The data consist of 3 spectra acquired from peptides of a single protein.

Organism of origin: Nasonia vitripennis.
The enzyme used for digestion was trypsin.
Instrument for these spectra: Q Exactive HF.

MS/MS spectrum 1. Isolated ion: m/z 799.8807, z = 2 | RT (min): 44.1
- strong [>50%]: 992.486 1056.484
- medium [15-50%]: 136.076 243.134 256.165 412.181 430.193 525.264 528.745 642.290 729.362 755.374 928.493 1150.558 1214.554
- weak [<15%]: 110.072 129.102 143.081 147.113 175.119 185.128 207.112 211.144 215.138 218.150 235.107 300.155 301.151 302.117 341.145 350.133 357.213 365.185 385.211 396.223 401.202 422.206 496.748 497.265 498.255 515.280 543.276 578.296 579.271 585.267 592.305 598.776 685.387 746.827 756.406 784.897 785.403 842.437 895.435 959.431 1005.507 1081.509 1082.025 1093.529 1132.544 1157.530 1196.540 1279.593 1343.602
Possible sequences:
1. AALEGTPGM[+15.9949]IGYGM[+15.9949]AK [99%]
Assigned peaks: 147.11: y(1), 218.15: y(2), 365.19: y(3), 422.21: y(4), 585.27: y(5), 642.29: y(6), 755.37: y(7), 959.43: y(9), 1056.48: y(10), 528.75: y(10)²⁺, 1157.53: y(11), 579.27: y(11)²⁺, 1214.55: y(12), 1343.60: y(13), 143.08: b(2), 256.17: b(3), 385.21: b(4), 543.28: b(6), 129.10: y(1)-H2O, 578.30: y(6)-CH4SO, 895.44: y(9)-CH4SO, 992.49: y(10)-CH4SO, 496.75: y(10)-CH4SO²⁺, 1093.53: y(11)-CH4SO, 1150.56: y(12)-CH4SO, 1196.54: y(12)-H2O, 598.78: y(12)-H2O²⁺, 1279.59: y(13)-CH4SO, 525.26: b(6)-H2O, 357.21: a(4), 515.28: a(6), 185.13: internal-AL, 215.14: internal-LE-CO, 243.13: internal-LE, 300.16: internal-LEG, 302.12: internal-PGM[+15.9949], 401.20: internal-LEGT, 136.08: immonium Y
Likely co-fragmented peptide: YADYSLDHQANLYLHSSKDR (3+), giving 175.12: y(1), 235.11: b(2), 350.13: b(3), 592.31: y(5), 729.36: y(6), 1005.51: y(8)

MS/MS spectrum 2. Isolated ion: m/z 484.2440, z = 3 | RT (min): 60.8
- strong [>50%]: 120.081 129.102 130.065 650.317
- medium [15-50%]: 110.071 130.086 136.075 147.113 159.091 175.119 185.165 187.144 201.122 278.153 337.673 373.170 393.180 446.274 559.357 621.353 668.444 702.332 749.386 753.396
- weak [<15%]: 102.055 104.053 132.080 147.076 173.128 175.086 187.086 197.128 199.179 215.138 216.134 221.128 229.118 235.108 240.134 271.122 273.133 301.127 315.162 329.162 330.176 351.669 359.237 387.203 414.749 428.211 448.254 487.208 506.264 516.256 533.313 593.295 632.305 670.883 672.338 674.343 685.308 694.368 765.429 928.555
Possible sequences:
1. SKNWWVGSIDMK [99%]
Assigned peaks: 147.11: y(1), 278.15: y(2), 393.18: y(3), 506.26: y(4), 593.30: y(5), 650.32: y(6), 749.39: y(7), 216.13: b(2), 330.18: b(3), 516.26: b(4), 702.33: b(5), 351.67: b(5)²⁺, 129.10: y(1)-H2O, 130.09: y(1)-NH3, 632.31: y(6)-H2O, 685.31: b(5)-NH3, 674.34: a(5), 373.17: internal-GSID, 487.21: internal-NWW, 104.05: immonium M, 159.09: immonium W

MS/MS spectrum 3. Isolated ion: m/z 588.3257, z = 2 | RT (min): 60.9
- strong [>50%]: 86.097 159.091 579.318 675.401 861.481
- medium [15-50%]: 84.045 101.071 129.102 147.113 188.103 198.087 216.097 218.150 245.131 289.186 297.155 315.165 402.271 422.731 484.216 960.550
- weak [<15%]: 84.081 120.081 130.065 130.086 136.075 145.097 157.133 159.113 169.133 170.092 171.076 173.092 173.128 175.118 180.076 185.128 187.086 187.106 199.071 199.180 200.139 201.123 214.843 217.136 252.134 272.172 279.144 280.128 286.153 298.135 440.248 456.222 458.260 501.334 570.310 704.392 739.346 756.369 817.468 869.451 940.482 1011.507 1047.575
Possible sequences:
1. QSVWSSVIAAK [99%]
Assigned peaks: 147.11: y(1), 218.15: y(2), 289.19: y(3), 402.27: y(4), 501.33: y(5), 675.40: y(7), 861.48: y(8), 960.55: y(9), 1047.58: y(10), 216.10: b(2), 315.17: b(3), 129.10: y(1)-H2O, 130.09: y(1)-NH3, 200.14: y(2)-H2O, 201.12: y(2)-NH3, 422.73: y(8)-NH3²⁺, 198.09: b(2)-H2O, 199.07: b(2)-NH3, 297.16: b(3)-H2O, 298.14: b(3)-NH3, 484.22: b(4)-NH3, 756.37: b(7)-H2O, 869.45: b(8)-H2O, 940.48: b(9)-H2O, 101.07: a(1), 188.10: a(2), 579.32: precursor-H2O²⁺, 157.13: internal-IA-CO, 159.11: internal-SV-CO, 185.13: internal-IA, 187.11: internal-SV, 286.15: internal-VW, 84.05: immonium Q-NH3, 84.08: immonium K-NH3, 86.10: immonium L/I, 159.09: immonium W

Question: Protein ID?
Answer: Dihydropteridine reductase (100114241, A0A7M7G7Z3).

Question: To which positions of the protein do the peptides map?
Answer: SKNWWVGSIDMK (27-38), QSVWSSVIAAK (105-115), AALEGTPGMIGYGMAK (134-149).

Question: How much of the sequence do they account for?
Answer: The coverage comes to 39 of 237 residues, or 16%.